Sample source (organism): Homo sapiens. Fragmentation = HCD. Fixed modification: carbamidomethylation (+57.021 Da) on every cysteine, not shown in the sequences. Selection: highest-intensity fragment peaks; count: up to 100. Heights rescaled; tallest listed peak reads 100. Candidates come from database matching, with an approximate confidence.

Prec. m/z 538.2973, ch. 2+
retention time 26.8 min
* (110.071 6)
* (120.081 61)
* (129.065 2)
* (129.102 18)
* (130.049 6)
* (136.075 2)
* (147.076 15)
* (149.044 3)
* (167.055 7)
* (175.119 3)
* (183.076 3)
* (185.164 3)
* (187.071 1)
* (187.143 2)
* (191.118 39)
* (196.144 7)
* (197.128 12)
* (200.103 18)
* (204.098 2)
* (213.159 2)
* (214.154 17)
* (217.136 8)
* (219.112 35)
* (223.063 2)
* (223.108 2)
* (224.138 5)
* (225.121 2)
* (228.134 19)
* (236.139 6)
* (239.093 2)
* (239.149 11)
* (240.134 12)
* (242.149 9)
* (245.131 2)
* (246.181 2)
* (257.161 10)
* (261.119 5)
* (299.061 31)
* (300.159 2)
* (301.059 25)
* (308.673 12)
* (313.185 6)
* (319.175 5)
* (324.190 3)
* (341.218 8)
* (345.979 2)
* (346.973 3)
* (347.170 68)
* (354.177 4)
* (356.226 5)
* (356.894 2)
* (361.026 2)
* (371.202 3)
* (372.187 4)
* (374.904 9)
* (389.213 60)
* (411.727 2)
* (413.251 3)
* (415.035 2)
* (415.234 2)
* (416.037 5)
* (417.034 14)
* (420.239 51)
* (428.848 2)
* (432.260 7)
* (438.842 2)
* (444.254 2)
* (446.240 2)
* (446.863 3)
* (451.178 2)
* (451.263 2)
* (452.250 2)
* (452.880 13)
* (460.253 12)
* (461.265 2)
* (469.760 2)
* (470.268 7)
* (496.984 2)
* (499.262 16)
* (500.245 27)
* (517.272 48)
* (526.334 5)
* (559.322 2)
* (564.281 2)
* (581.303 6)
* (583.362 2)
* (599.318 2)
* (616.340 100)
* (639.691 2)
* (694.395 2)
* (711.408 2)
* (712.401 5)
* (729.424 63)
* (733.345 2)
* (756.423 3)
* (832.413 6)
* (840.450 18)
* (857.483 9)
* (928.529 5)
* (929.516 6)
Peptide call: FAQIVQKGGQ (99%)
Modified residues: none
Calculated mass: 1074.5822 Da
Backbone bonds with an ion: 8 of 9
Protein: Mitochondrial import inner membrane translocase subunit Tim8 B (TIMM8B, Q9Y5J9)
Residues: 74-83
Ion assignments: 120.081 F immonium, 129.065 y1-H2O, 130.049 y1-NH3, 147.076 y1, 185.164 IV-CO internal, 187.071 y2-NH3, 191.118 a2, 200.103 AQ internal, 204.098 y2, 213.159 IV internal, 214.154 QI-CO internal, 219.112 b2, 228.134 VQ internal, 242.149 QI internal, 257.161 QK internal, 261.119 y3, 300.159 y6-NH3^2, 308.673 y6^2, 313.185 AQI internal, 319.175 a3, 341.218 QIV internal, 347.170 b3, 356.226 VQK internal, 371.202 y4-H2O, 372.187 y4-NH3, 389.213 y4, 413.251 VQKG internal, 432.260 a4, 460.253 b4, 500.245 y5-NH3, 517.272 y5, 559.322 b5, 599.318 y6-NH3, 616.340 y6, 712.401 y7-NH3, 729.424 y7, 840.450 y8-NH3, 857.483 y8, 929.516 b9